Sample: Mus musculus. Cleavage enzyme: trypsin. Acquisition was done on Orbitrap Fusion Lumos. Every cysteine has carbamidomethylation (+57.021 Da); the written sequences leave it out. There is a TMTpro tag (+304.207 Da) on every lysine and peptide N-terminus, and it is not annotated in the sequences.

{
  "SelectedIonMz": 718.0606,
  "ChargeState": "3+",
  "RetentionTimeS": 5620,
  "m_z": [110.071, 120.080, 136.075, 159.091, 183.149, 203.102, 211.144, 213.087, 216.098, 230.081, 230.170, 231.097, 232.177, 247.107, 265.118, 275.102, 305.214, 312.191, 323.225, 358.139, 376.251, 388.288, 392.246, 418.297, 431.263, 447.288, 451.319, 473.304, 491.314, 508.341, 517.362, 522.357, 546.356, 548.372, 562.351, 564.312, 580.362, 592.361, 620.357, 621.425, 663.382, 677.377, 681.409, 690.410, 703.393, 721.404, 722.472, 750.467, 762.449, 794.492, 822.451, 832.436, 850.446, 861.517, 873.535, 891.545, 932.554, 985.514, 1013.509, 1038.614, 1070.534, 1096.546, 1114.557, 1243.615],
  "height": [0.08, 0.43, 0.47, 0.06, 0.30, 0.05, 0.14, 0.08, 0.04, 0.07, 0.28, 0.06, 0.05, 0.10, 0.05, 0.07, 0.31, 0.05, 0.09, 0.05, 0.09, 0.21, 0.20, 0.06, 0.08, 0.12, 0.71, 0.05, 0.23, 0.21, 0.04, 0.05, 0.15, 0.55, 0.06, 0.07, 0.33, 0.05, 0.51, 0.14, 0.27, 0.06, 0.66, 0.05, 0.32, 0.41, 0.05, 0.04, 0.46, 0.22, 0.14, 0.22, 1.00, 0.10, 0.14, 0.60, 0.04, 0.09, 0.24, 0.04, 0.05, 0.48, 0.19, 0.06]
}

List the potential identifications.
SVETEYTFPLTEK, almost certain

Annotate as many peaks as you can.
451.319 (y1), 580.362 (y2), 681.409 (y3), 794.492 (y4), 891.545 (y5), 1038.614 (y6), 392.246 (b1), 491.314 (b2), 620.357 (b3), 721.404 (b4), 850.446 (b5), 1013.509 (b6), 1114.557 (b7), 562.351 (y2-H2O), 873.535 (y5-H2O), 473.304 (b2-H2O), 703.393 (b4-H2O), 832.436 (b5-H2O), 1096.546 (b7-H2O), 1243.615 (b8-H2O), 592.361 (a3), 822.451 (a5), 985.514 (a6), 183.149 (PL-CO internal), 203.102 (ET-CO internal), 211.144 (PL internal), 213.087 (ET-H2O internal), 231.097 (ET internal), 247.107 (YT-H2O internal), 265.118 (YT internal), 312.191 (PLT internal), 120.080 (imm(F)), 136.075 (imm(Y)), 305.214 (cleaved tag)

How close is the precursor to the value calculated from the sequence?
Calculated m/z: 718.0605; error: +0.2 ppm.